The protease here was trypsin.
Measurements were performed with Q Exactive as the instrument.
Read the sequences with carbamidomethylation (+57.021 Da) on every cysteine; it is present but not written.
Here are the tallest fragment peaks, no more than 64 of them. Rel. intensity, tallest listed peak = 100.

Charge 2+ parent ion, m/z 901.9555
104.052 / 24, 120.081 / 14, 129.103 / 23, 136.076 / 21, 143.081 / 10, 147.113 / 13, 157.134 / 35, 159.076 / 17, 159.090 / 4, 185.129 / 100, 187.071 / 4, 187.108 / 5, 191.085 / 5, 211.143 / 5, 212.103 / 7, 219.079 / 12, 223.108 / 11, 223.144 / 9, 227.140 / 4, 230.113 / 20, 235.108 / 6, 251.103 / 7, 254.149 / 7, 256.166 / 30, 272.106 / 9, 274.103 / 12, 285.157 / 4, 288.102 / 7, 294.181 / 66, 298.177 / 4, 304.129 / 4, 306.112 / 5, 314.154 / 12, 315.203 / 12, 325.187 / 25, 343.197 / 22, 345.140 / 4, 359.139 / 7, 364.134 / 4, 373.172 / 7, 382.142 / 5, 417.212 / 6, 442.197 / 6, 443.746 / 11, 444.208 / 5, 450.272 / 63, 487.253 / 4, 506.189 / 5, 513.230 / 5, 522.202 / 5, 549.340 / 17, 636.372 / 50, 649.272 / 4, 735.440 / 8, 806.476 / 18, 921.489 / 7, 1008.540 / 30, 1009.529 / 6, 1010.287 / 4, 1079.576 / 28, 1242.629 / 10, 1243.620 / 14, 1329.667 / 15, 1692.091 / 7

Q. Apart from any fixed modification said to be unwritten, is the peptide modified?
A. No modification to report.

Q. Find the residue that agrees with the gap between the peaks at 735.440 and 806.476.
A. The separation is 71.036, consistent with alanine (A) at residue mass 71.037.

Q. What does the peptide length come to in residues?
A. Length: 18 residues.

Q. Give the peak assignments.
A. y1 at 147.113, y2 at 294.181, y4 at 450.272, y5 at 549.340, y6 at 636.372, y7 at 735.440, y8 at 806.476, y10 at 1008.540, y11 at 1079.576, y12 at 1242.629, y13 at 1329.667, b2 at 185.129, b3 at 256.166, b4 at 343.197, y1-H2O at 129.103, b4-H2O at 325.187, a2 at 157.134, a4 at 315.203, internal-AA at 143.081, internal-AS at 159.076, internal-DA at 187.071, internal-VS at 187.108, internal-SM-CO at 191.085, internal-AAS-H2O at 212.103, internal-SM at 219.079, internal-SY-CO at 223.108, internal-AAS at 230.113, internal-YA at 235.108, internal-SY at 251.103, internal-ASD at 274.103, internal-SMS-H2O at 288.102, internal-SMS at 306.112, internal-ASDA at 345.140, internal-MSY-H2O at 364.134, internal-SDAV at 373.172, internal-MSY at 382.142, imm M at 104.052, imm F at 120.081, imm Y at 136.076

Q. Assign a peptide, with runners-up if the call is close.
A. {"LAASMSYASDAVSVGVFK": "99%"}

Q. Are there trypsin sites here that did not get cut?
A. No.

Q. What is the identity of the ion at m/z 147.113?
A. m/z 147.113 is y1: the last residue (K), charge 1+.